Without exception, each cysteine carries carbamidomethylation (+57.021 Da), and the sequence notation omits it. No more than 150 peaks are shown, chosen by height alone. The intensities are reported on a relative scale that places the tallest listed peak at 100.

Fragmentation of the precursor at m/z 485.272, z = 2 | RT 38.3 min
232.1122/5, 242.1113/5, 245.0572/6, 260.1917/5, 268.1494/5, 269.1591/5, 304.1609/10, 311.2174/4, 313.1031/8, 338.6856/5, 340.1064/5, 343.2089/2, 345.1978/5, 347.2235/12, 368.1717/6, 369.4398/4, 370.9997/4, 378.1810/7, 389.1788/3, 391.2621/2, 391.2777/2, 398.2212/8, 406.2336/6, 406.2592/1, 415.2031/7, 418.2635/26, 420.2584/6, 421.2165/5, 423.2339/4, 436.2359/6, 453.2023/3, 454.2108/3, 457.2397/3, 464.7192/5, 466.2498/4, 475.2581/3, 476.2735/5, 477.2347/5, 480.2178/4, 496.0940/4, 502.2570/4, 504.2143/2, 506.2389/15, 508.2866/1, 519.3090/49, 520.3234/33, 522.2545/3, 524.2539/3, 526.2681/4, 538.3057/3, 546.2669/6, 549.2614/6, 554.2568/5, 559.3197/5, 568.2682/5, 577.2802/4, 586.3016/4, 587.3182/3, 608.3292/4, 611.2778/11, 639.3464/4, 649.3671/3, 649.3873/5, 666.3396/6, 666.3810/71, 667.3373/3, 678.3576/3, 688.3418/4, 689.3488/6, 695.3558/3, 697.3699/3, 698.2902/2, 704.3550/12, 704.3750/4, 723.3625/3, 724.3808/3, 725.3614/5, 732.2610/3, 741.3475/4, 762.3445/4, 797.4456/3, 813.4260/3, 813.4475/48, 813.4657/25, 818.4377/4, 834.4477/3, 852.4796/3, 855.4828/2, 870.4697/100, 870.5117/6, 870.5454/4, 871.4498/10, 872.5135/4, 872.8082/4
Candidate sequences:
#1 VGFFTASIK, very high, 99%
Elemental formula: C47H72N10O12; Theoretical neutral mass: 968.5331 Da; Bond coverage: 7 of 8; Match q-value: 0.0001; Measured neutral mass: 968.529 Da; Peptide ends: one end was not made by the enzyme; Residues the ladder does not order: I8-K9
Matched peaks: y2 (260.19); b3 (304.16); y3 (347.22); y7-H2O^2 (398.22); y4 (418.26); precursor-H2O^2 (476.27); y5 (519.31); y6-NH3 (649.37); y6 (666.38); y7 (813.45); y8 (870.47)

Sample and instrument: Taxonomy: Caulobacter vibrioides NA1000. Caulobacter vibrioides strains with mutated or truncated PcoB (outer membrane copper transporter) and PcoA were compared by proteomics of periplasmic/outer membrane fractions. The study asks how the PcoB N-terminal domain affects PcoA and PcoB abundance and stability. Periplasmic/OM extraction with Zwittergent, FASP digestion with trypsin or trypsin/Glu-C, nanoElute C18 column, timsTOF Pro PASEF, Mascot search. Experimental condition: strain: NA1000; medium: PYE. The protease used was trypsin. These spectra were measured on timsTOF Pro.